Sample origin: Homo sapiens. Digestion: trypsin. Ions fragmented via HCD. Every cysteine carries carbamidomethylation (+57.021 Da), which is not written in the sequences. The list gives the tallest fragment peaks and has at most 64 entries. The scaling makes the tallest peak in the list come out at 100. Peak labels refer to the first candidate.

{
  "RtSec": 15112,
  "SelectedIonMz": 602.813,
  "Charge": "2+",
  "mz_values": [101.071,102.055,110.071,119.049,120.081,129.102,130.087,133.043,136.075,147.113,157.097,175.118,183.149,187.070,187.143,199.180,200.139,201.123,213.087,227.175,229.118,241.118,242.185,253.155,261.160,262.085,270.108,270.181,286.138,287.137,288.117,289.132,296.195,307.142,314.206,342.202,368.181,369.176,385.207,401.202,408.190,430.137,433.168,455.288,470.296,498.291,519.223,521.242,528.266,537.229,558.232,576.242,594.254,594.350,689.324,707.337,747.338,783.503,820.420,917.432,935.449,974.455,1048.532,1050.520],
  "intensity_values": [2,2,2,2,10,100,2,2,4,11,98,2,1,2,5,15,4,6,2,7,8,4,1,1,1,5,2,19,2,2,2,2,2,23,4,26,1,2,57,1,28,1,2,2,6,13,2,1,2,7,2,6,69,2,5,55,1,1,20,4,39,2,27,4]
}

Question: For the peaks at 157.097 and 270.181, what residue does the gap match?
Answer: A residue mass of 113.084, that of leucine or isoleucine (L/I), matches the observed gap of 113.084.

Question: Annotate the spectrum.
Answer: 129.102 (a1), 157.097 (b1), 594.254 (y5), 385.207 (b3), 707.337 (y6), 935.449 (y8), 408.190 (y3), 1048.532 (y9), 342.202 (int. LDI), 307.142 (y2), 820.420 (y7), 270.181 (b2), 199.180 (int. IL-CO), 498.291 (b4), 147.113 (y1), 229.118 (int. LD), 227.175 (int. IL), 537.229 (y4), 201.123 (int. LD-CO), 576.242 (y5-H2O), 470.296 (a4), 689.324 (y6-H2O), 262.085 (int. TC), 917.432 (y8-H2O), 130.087 (y1-NH3), 519.223 (y4-H2O), 270.108 (int. GET-H2O), 288.117 (int. GET), 187.070 (int. GE), 289.132 (y2-H2O), 133.043 (immonium C(cam)), 102.055 (immonium E), 455.288 (int. LDIL), 401.202 (int. LGET), 242.185 (a2)

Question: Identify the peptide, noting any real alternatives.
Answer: {"(+43.01)-ILDILGETCK": "secure"}

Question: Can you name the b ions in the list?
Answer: b1, b2, b3 and b4.